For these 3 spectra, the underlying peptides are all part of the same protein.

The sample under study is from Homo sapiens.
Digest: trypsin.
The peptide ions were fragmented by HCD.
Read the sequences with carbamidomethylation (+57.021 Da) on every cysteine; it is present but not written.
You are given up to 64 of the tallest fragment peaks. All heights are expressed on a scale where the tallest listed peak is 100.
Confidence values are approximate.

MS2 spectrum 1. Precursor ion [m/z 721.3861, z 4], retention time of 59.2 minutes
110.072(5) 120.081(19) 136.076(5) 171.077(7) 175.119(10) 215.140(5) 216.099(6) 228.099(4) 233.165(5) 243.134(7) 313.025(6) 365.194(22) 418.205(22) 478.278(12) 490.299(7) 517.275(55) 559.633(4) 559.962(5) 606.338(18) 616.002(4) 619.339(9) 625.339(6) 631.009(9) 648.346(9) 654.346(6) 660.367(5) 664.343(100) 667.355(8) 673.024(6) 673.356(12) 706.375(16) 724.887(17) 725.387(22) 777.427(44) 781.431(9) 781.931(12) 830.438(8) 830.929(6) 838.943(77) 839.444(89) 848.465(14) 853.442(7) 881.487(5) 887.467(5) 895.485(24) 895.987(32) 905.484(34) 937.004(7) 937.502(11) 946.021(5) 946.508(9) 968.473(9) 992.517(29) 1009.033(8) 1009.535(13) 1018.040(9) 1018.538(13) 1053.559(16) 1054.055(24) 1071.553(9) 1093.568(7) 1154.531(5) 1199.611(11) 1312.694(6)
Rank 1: INHLGAPSPRYLELDLTSGALFVNER
Confidence in the match: high, 98%
Peaks accounted for: 175.12 y(1); 418.21 y(3); 517.28 y(4); 664.34 y(5); 777.43 y(6); 848.47 y(7); 905.48 y(8); 992.52 y(9); 1093.57 y(10); 365.19 b(3); 478.28 b(4); 606.34 b(6); 887.47 b(9); 660.37 b(12) 2+; 724.89 b(13) 2+; 781.43 b(14) 2+; 838.94 b(15) 2+; 559.63 b(15) 3+; 895.49 b(16) 2+; 631.01 b(17) 3+; 1018.04 b(19) 2+; 1053.56 b(20) 2+; 937.00 b(17)-H2O 2+; 937.50 b(17)-NH3 2+; 1009.03 b(19)-H2O 2+; 215.14 internal LT; 216.10 internal SGA; 243.13 internal LE; 110.07 imm. H; 120.08 imm. F; 136.08 imm. Y; 725.39 b(13) 2+ isotope; 781.93 b(14) 2+ isotope; 839.44 b(15) 2+ isotope; 895.99 b(16) 2+ isotope; 1009.54 b(19)-H2O 2+ isotope; 1018.54 b(19) 2+ isotope; 1054.06 b(20) 2+ isotope

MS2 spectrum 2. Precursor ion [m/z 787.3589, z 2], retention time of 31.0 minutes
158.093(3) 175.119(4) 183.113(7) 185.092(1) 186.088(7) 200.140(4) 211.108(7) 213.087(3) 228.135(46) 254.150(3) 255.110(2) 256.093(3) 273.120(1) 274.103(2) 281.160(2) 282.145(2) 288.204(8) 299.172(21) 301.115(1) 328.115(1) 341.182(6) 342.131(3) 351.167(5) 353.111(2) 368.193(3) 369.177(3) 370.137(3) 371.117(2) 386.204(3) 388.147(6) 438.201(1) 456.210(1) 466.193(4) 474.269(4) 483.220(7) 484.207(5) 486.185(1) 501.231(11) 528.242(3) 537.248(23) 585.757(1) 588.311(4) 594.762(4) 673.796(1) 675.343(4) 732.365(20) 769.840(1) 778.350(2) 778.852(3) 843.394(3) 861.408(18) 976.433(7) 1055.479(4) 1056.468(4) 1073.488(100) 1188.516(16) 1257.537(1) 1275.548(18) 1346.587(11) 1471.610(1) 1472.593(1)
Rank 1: LNASDPDEGSNGELR
Confidence in the match: high, 99%
Peaks accounted for: 175.12 y(1); 288.20 y(2); 474.27 y(4); 588.31 y(5); 675.34 y(6); 732.37 y(7); 861.41 y(8); 976.43 y(9); 1073.49 y(10); 537.25 y(10) 2+; 1188.52 y(11); 594.76 y(11) 2+; 1275.55 y(12); 1346.59 y(13); 673.80 y(13) 2+; 228.14 b(2); 299.17 b(3); 386.20 b(4); 501.23 b(5); 158.09 y(1)-NH3; 843.39 y(8)-H2O; 1055.48 y(10)-H2O; 1056.47 y(10)-NH3; 528.24 y(10)-H2O 2+; 585.76 y(11)-H2O 2+; 1257.54 y(12)-H2O; 211.11 b(2)-NH3; 281.16 b(3)-H2O; 282.15 b(3)-NH3; 368.19 b(4)-H2O; 369.18 b(4)-NH3; 483.22 b(5)-H2O; 484.21 b(5)-NH3; 200.14 a(2); 778.35 precursor-H2O 2+; 778.85 precursor-NH3 2+; 185.09 internal DP-CO; 186.09 internal NA; 213.09 internal DP; 255.11 internal NAS-H2O; 256.09 internal ASD-H2O; 273.12 internal NAS; 274.10 internal ASD; 301.12 internal NGE; 328.12 internal DPD; 342.13 internal PDE; 388.15 internal NASD; 486.19 internal PDEGS

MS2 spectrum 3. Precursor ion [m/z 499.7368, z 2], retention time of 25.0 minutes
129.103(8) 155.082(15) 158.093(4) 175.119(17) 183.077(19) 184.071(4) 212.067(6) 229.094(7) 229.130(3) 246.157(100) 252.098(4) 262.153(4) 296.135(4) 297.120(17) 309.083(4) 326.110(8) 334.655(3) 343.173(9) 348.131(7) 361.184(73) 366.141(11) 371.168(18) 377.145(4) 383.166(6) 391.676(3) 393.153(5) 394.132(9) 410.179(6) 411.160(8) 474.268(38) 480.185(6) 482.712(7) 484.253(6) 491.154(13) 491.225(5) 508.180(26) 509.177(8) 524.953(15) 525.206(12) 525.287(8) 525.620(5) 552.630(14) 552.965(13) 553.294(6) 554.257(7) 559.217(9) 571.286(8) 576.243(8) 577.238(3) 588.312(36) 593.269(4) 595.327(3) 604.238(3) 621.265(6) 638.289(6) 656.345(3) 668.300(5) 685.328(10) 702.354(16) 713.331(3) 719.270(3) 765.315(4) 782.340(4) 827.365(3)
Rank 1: [Gln->pyro-Glu]-QANNNIDAR
Confidence in the match: high, 99%
Peaks accounted for: 175.12 y(1); 246.16 y(2); 361.18 y(3); 474.27 y(4); 588.31 y(5); 702.35 y(6); 183.08 b(2); 297.12 b(3); 411.16 b(4); 525.21 b(5); 638.29 b(6); 158.09 y(1)-NH3; 229.13 y(2)-NH3; 343.17 y(3)-H2O; 571.29 y(5)-NH3; 685.33 y(6)-NH3; 393.15 b(4)-H2O; 394.13 b(4)-NH3; 508.18 b(5)-NH3; 621.27 b(6)-NH3; 155.08 a(2); 383.17 a(4); 491.23 precursor-NH3 2+; 229.09 internal NN

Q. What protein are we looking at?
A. Protocadherin alpha-C2 (PCDHAC2, Q9Y5I4).

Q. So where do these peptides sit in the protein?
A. INHLGAPSPRYLELDLTSGALFVNER (79-104), LNASDPDEGSNGELR (279-293), QANNNIDAR (759-767).

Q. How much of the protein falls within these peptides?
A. 50 of the 1007 residues, or 5%.